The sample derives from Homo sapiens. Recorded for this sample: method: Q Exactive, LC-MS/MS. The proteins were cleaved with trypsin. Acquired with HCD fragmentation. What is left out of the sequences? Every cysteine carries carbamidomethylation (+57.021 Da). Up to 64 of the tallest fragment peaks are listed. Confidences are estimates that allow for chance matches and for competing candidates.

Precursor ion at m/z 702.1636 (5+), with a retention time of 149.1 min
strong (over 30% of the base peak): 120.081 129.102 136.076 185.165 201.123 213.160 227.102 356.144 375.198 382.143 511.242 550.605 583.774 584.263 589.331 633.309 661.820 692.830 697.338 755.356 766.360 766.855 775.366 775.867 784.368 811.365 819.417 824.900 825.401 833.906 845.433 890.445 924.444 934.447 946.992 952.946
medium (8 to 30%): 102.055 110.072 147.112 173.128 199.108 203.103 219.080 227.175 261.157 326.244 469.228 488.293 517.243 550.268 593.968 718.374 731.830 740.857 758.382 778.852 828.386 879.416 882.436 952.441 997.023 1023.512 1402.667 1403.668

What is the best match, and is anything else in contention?
#1 QRHYASHTGGAVGASSVLLVLPEELDTETINNK	99%

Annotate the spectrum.
y1 147.112
y2 261.157
y3 375.198
y5 589.331
y6 718.374
y7 819.417
y8 934.447
y12 1402.667
y13^2 758.382
b11^2 583.774
b12^2 633.309
b13^2 661.820
b14^2 697.338
b15^2 740.857
b16^2 784.368
b17^2 833.906
b18^2 890.445
b18^3 593.968
b19^2 946.992
y1-H2O 129.102
y12-H2O^2 692.830
b3-NH3^2 203.103
b16-H2O^2 775.366
b16-NH3^2 775.867
b17-H2O^2 824.900
b17-NH3^2 825.401
internal VL-CO 185.165
internal PE-CO 199.108
internal VL 213.160
internal PE 227.102
internal LL 227.175
internal VLL 326.244
internal PEE 356.144
internal LPEE 469.228
imm E 102.055
imm H 110.072
imm Y 136.076
y12+i 1403.668

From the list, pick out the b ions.
b11, b12, b13, b14, b15, b16, b17, b18 and b19.

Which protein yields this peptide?
Serine beta-lactamase-like protein LACTB, mitochondrial (LACTB, P83111), residues 479 to 511.

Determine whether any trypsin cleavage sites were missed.
missed=1; after R2.